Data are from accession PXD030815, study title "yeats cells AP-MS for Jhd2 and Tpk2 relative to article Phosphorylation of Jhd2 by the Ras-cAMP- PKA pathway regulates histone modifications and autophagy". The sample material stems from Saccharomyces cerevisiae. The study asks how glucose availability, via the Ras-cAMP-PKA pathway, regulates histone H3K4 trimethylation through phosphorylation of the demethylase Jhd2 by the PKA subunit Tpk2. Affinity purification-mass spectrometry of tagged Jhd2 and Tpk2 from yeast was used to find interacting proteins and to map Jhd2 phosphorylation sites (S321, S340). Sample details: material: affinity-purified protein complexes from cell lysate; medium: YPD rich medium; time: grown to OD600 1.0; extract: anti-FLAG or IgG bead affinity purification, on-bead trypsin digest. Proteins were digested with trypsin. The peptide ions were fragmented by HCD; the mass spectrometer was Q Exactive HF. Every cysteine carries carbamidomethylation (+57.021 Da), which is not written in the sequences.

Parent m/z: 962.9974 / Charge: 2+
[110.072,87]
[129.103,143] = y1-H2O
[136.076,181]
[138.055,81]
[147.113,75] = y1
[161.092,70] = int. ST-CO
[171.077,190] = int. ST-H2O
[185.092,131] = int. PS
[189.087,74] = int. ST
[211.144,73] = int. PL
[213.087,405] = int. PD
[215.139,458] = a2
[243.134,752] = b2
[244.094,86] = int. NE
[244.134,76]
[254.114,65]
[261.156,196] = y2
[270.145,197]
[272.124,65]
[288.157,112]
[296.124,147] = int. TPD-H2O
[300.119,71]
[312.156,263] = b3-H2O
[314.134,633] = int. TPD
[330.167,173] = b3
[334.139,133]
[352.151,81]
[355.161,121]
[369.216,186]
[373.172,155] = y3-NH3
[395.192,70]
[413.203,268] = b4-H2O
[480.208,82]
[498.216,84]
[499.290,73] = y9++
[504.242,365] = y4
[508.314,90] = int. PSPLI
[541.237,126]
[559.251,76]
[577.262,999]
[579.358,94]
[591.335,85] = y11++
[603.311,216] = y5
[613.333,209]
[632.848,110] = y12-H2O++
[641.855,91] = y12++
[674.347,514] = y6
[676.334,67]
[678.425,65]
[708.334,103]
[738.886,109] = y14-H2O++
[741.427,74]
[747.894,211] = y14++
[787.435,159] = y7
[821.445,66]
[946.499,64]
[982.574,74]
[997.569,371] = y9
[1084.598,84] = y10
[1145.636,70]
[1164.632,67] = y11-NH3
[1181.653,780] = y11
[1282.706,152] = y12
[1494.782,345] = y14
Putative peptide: LESTPDTPSPLIAVNENK, probability 0.99
PTMs: none
Molecular formula: C83H137N21O31
Calculated monoisotopic mass: 1923.9789 Da
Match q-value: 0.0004
Observed mass: 1923.980 Da
Peptide ends: one end was not made by the enzyme